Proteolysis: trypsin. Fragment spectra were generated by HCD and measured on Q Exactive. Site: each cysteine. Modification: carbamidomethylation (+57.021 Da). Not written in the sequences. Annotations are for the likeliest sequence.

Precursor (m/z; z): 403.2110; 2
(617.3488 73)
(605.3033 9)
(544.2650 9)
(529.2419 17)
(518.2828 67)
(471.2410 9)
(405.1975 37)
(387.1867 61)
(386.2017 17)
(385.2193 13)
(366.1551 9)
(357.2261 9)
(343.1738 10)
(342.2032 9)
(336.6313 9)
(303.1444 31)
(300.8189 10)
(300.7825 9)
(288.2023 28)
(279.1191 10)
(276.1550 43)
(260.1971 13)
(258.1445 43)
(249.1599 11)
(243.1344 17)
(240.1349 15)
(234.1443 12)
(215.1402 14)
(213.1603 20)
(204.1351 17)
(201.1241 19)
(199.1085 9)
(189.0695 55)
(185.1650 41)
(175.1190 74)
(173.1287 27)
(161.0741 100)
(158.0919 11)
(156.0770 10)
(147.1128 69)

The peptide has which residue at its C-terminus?
It is lysine (K).

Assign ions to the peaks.
mz,ion
147.11,y1
276.16,y2
405.20,y3
518.28,y4
617.35,y5
189.07,b2
258.14,y2-H2O
387.19,y3-H2O
161.07,a2
185.17,VI-CO internal
213.16,VI internal
215.14,IE-CO internal
243.13,IE internal
342.20,VIE internal
471.24,VIEE internal

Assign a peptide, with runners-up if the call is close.
GMVIEEK
Match confidence: 99%

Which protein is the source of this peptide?
Phosphopantothenate--cysteine ligase (Ppcs, D4A6X7), residues 288 to 294.

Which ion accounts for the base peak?
Ion: a2. m/z: 161.0741. Corresponds to the first 2 residues (GM), charge 1+, minus CO.

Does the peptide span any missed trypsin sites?
None present.

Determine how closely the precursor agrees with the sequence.
Calculated m/z 403.2098 implies an error of +2.9 ppm.